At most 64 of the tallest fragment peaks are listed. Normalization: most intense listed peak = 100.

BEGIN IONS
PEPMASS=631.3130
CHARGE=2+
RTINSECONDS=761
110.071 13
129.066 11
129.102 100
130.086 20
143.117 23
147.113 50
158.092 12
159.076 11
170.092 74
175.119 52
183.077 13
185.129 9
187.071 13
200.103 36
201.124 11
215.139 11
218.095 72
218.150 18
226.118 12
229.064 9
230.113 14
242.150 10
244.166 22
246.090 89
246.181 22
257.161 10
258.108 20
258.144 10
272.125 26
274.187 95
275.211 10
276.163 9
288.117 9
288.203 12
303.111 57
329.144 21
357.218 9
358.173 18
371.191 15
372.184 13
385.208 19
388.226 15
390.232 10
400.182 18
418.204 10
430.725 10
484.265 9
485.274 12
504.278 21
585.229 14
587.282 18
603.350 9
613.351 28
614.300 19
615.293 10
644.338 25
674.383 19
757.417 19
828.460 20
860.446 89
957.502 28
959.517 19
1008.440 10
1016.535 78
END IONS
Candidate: NMGVGEAVNDKK, almost certain
Mods: none
Formula: C51H88N16O19S
Matched intensity: 46%
Cleavages seen: 9 of 11
Neutral mass: 1260.611 Da
Cleavage: one end was not made by the enzyme
Ions assigned:
* 129.102 = y1-H2O
* 860.446 = y8
* 246.090 = b2
* 1016.535 = y10
* 218.095 = a2
* 303.111 = b3
* 147.113 = y1
* 504.278 = y4
* 329.144 = VND internal
* 130.086 = y1-NH3
* 258.108 = GEA internal
* 959.517 = y9
* 674.383 = y6
* 400.182 = AVND internal
* 358.173 = NDK internal
* 430.725 = y8²⁺
* 275.211 = y2
* 390.232 = y3
* 603.350 = y5
* 229.064 = b2-NH3

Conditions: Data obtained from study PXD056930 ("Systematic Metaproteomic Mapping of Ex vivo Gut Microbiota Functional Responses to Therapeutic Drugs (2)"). The sample: organism: human gut metagenome; material: feces (ex vivo cultured gut microbiota). The peptides come from proteins digested with trypsin. Data were collected with HCD fragmentation on Orbitrap Exploris 480.